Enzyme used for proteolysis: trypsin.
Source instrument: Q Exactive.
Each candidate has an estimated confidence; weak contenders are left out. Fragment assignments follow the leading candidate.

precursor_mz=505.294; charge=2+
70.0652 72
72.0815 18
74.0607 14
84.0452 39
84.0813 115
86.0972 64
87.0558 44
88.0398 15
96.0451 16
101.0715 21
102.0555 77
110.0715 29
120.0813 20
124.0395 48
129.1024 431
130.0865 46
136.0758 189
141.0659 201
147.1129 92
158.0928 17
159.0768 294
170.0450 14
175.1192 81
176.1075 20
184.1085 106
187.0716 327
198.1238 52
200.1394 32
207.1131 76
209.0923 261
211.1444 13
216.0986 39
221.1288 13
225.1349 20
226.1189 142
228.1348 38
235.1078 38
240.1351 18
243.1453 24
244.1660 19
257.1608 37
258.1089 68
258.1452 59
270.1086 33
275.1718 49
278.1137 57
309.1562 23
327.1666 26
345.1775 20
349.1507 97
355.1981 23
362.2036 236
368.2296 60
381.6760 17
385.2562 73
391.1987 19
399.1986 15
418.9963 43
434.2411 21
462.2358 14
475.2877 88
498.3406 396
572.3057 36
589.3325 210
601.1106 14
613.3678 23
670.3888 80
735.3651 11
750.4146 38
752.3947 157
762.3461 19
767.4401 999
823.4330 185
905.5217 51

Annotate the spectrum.
70.0652 is immonium P, 84.0813 is immonium K-NH3, 86.0972 is immonium L/I, 87.0558 is a1, 88.0398 is immonium D, 158.0928 is y1-NH3, 175.1192 is y1, 225.1349 is b2-H2O, 226.1189 is b2-NH3, 243.1453 is b2, 270.1086 is int. PGD, 368.2296 is y3-NH3, 385.2562 is y3, 498.3406 is y4, 613.3678 is y5, 670.3888 is y6, 750.4146 is y7-NH3, 767.4401 is y7

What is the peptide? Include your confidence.
NKPGDIPIR 99%
Likely interfering peptide: GEAYNISQK (2+), giving 147.1129 is y1, 187.0716 is b2, 258.1089 is b3, 275.1718 is y2, 362.2036 is y3, 475.2877 is y4, 589.3325 is y5, 752.3947 is y6, 823.4330 is y7